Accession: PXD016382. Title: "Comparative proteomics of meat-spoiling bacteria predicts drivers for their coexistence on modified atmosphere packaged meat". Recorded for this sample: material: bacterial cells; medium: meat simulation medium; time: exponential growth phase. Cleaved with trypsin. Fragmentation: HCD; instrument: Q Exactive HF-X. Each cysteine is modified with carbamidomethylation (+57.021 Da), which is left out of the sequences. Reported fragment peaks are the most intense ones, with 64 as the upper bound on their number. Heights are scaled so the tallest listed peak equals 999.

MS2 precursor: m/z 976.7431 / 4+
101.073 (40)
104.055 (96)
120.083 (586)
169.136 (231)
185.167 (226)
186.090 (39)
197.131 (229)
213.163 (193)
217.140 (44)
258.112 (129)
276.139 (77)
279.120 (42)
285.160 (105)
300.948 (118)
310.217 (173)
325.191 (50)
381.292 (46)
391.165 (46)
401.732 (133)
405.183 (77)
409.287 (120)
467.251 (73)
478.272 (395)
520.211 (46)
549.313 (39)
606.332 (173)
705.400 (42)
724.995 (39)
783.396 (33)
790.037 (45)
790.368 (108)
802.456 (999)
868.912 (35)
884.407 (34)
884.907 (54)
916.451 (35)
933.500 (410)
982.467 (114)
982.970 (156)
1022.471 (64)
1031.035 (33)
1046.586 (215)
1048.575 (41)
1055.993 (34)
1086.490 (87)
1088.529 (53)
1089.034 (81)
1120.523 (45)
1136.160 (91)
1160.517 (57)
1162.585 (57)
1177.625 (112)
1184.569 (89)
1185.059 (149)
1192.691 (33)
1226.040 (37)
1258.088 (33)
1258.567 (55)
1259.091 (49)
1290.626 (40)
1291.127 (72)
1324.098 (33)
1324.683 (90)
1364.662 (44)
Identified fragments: 478.272 (y4); 549.313 (y5 +A); 606.332 (y6 +G); 705.400 (y7 +V); 802.456 (y8 +P); 401.732 (y8^2); 933.500 (y9 +M); 467.251 (y9^2); 1046.586 (y10 +I); 1177.625 (y11 +M); 1324.683 (y12 +F); 213.163 (b2 +VL); 310.217 (b3 +P); 409.287 (b4 +V); 1031.035 (b20^2); 1290.626 (b24^2); 185.167 (a2); 381.292 (a4); 169.136 (PV-CO internal); 197.131 (PV internal); 258.112 (QE internal); 276.139 (FQ internal); 279.120 (FM internal); 285.160 (ING internal); 325.191 (PVGA internal); 391.165 (DFQ internal); 405.183 (FQE internal); 520.211 (DFQE internal); 101.073 (Q immonium); 104.055 (M immonium); 120.083 (F immonium); 1291.127 (b24^2 iso1)
Top candidate: VLPVPMMNIINGGSHADNSIDFQEFMIMPVGAPSFK (probable)
Mods: none
Formula: C175H271N43O50S4
Theoretical neutral mass: 3902.8868 Da
Error: +14.5 ppm
Bonds covered: 13 of 35
Protein: Enolase (eno, A0A1D2K5L8)
Taxon: Brochothrix thermosphacta
Measured neutral mass: 3902.943 Da
Residues the ladder does not order: V1-L2, P5-I20, D21-E24, P33-K36